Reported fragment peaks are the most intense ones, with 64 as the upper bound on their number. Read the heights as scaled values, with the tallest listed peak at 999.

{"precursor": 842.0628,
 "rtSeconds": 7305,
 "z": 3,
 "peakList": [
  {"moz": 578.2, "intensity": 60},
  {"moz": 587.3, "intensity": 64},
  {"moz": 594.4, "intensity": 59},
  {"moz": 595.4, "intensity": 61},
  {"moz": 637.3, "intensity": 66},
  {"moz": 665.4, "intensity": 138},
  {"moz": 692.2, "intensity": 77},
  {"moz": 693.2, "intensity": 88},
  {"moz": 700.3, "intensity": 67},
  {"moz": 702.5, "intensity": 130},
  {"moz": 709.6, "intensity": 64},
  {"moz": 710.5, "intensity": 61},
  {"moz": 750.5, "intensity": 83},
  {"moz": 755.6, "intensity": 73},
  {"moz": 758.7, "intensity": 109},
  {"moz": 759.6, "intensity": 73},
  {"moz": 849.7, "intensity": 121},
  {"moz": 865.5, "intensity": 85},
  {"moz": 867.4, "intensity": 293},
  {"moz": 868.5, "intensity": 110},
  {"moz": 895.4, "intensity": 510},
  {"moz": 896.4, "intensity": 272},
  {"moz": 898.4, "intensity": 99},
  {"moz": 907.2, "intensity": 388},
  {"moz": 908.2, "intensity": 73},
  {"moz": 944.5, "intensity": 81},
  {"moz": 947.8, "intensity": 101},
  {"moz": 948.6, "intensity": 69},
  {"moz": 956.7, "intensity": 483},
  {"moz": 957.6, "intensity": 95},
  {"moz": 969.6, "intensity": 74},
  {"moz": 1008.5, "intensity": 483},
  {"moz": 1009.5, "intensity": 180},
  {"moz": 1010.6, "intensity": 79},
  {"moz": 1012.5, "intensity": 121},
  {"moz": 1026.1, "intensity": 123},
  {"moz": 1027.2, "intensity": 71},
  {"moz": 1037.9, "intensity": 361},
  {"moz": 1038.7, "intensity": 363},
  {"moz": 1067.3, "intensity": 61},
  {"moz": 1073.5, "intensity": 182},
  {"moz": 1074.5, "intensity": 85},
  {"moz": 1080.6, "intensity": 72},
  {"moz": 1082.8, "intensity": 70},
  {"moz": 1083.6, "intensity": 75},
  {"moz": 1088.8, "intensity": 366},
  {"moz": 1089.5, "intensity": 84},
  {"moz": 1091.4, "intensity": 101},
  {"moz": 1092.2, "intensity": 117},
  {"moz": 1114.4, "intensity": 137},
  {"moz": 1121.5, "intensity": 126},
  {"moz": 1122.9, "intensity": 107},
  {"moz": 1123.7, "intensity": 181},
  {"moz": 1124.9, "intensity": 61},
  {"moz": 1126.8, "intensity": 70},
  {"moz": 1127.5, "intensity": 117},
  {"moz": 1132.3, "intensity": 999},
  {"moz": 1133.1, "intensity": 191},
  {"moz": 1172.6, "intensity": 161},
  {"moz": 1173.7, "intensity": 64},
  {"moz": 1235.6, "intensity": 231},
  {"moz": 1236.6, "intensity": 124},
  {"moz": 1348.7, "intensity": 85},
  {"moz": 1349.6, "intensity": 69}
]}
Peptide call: NM(ox)STYVDYK(cm)INLLDDNQFTR (0.70); alternatively other (0.30)
Precursor neutral mass: 2523.167 Da
Peak labels: 665.4: y5; 895.4: y7; 1008.5: y8; 1121.5: y9; 1235.6: y10; 1348.7: y11; 849.7: y13²⁺; 907.2: y14²⁺; 956.7: y15²⁺; 1037.9: y16²⁺; 1088.8: y17²⁺; 1132.3: y18²⁺; 702.5: b11²⁺; 896.4: y7 M+1; 1009.5: y8 M+1; 1236.6: y10 M+1; 1349.6: y11 M+1

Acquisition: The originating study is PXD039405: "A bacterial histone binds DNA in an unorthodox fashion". The sample was digested using trypsin. Fragmentation by CID. Fragment masses are of low resolution, good to about 0.5 m/z.